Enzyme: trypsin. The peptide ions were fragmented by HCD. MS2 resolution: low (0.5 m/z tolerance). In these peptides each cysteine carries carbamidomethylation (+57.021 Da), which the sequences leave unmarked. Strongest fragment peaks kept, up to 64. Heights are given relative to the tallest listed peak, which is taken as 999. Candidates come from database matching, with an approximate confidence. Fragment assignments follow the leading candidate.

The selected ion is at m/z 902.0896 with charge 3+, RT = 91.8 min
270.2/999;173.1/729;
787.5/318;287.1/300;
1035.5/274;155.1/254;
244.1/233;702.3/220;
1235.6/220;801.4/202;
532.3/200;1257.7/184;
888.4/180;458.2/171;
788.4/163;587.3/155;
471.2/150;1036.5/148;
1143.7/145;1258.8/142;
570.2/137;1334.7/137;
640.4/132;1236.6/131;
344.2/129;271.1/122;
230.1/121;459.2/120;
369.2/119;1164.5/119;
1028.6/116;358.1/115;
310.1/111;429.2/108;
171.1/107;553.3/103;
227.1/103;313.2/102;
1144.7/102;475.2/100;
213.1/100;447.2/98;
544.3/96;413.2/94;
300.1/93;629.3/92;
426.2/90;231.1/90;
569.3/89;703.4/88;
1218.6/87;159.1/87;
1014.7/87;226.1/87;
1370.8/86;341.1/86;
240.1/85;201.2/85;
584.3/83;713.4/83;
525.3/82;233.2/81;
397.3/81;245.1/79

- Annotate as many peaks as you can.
  b3 2+ 171.1
y3 2+ 173.1
b2-NH3 227.1
b2 244.1
y2-NH3 270.2
y2 287.1
a3 313.2
b3 341.1
y3 344.2
y4 458.2
y5-H2O 569.3
y5-NH3 570.2
y5 587.3
b11 2+ 629.3
b6 640.4
y6 702.3
y6 M+1 703.4
b7 787.5
b7 M+1 788.4
y7 801.4
y8 888.4
b9 1028.6
y9 1035.5
y9 M+1 1036.5
b10 1143.7
b10 M+1 1144.7
y10 1164.5
y11 1235.6
y11 M+1 1236.6
b11 1257.7
b11 M+1 1258.8
y12 1334.7
b12 1370.8

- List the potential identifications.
  KDPEGLFLQDNIVAEFSVDENGHM (99%)

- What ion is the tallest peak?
  The identity of the m/z 270.2 peak is y2-NH3: the last 2 residues (HM), charge 1+ after loss of ammonia.

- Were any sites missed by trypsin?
  1 altogether: after K1.

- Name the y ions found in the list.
  y2, y3, y4, y5, y6, y7, y8, y9, y10, y11 and y12.